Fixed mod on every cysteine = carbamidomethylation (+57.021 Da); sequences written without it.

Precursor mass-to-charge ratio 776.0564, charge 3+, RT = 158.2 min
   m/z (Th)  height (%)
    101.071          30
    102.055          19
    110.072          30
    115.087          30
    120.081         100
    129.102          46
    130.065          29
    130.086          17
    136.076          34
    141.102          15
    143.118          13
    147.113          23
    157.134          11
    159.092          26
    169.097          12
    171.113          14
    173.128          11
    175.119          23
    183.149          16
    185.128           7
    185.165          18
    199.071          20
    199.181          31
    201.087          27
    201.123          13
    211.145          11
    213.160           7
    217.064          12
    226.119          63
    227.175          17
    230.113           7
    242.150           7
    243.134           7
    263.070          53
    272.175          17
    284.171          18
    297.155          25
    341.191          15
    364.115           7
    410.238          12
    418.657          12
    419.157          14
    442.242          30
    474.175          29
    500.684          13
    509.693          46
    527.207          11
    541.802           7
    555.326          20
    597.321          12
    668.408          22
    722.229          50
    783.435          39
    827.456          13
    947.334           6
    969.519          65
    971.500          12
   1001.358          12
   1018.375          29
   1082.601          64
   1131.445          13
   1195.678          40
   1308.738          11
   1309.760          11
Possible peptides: {"M[Oxidation]DTQDDPQAIIIWDILTGHK": "confident"}
PTMs: oxidation on M1
Chemical formula: C102H160N26O34S
Monoisotopic mass: 2325.1311 Da
Matched intensity: 49%
Backbone bonds with an ion: 15 of 19
Protein match: Eukaryotic translation initiation factor 3 subunit B (EIF3B, P55884)
Position in protein: 395-414
Observed mass: 2325.147 Da
Order taken from the database: M1-D2, Q4-D6, P7-Q8
Fragment ions: [(147.113, "y1"), (284.171, "y2"), (341.191, "y3"), (442.242, "y4"), (555.326, "y5"), (668.408, "y6"), (783.435, "y7"), (969.519, "y8"), (1082.601, "y9"), (541.802, "y9²⁺"), (1195.678, "y10"), (263.070, "b2"), (364.115, "b3"), (722.229, "b6"), (947.334, "b8"), (1018.375, "b9"), (1131.445, "b10"), (129.102, "y1-H2O"), (130.086, "y1-NH3"), (199.071, "b2-CH4SO"), (1001.358, "b9-NH3"), (297.155, "internal PQA"), (410.238, "internal PQAI"), (101.071, "imm. Q"), (110.072, "imm. H"), (159.092, "imm. W")]

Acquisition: The sample under study is from Homo sapiens. Experimental condition: strain: primary erythroid progenitor (CFU-E) cells; material: whole cell lysate; clinical group: healthy donor; treatment: unstimulated, growth factor deprived; method: label-free LC-MS/MS, Q Exactive. Precursors were fragmented using HCD.